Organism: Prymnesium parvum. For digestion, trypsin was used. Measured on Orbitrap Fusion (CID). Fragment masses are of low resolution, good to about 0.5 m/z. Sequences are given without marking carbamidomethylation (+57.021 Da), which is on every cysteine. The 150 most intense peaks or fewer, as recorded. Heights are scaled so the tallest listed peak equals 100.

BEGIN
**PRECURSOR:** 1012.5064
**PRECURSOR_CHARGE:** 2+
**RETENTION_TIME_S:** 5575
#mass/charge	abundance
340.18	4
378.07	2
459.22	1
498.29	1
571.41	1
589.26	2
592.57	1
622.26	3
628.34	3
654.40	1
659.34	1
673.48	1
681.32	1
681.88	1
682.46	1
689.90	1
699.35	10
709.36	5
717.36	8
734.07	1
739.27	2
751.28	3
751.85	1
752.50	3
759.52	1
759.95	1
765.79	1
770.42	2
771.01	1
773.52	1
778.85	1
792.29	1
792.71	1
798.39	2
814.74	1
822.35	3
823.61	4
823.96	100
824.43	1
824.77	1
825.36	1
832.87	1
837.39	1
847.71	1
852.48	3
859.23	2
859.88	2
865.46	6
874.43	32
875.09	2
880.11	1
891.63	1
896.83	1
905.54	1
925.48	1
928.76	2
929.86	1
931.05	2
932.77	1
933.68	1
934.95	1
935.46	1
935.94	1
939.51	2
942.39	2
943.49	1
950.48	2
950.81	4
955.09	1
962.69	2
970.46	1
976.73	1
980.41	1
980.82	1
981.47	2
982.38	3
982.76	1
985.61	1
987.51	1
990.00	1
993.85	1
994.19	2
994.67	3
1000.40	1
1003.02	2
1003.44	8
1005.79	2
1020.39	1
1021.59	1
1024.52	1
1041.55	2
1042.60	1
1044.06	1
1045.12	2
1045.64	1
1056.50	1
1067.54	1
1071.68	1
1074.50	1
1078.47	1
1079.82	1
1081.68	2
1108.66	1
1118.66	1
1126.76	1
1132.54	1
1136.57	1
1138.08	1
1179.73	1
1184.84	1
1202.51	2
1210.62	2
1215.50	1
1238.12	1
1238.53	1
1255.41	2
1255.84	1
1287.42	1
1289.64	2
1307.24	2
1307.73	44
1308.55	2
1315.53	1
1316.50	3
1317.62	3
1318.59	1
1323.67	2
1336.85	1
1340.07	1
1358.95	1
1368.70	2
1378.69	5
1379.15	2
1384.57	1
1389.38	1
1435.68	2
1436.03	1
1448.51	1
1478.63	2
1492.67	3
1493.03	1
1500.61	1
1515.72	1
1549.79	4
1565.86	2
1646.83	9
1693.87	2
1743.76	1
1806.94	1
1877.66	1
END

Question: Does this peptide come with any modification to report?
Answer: No modification to report.

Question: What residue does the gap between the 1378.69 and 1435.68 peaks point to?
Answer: Spacing 56.99 -> glycine (G), residue mass 57.02.

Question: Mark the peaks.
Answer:
ion	m/z
y16^2	823.96
y11	1307.73
y17^2	874.43
b8-H2O	699.35
y16	1646.83
b8	717.36
precursor-H2O^2	1003.44
y17-H2O^2	865.46
y6	709.36
y12	1378.69
y15	1549.79
b7-H2O	628.34
y5	622.26
y7	822.35
y14	1492.67
b12	1202.51
b15	1565.86
y11 isotope	1308.55
y13	1435.68
y9	1081.68

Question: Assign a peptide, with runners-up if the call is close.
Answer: YLTPGGGAPEMQLSYQLAK
ID confidence: confident
Close rivals: n/a

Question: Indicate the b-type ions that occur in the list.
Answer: b8, b12 and b15.

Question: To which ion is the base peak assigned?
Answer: m/z 823.96 is y16^2: the last 16 residues (PGGGAPEMQLSYQLAK), charge 2+.

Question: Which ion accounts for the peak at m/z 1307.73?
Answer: m/z 1307.73 is identified as y11, representing the last 11 residues (PEMQLSYQLAK), charge 1+.

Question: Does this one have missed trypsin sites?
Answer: Missed sites: 0.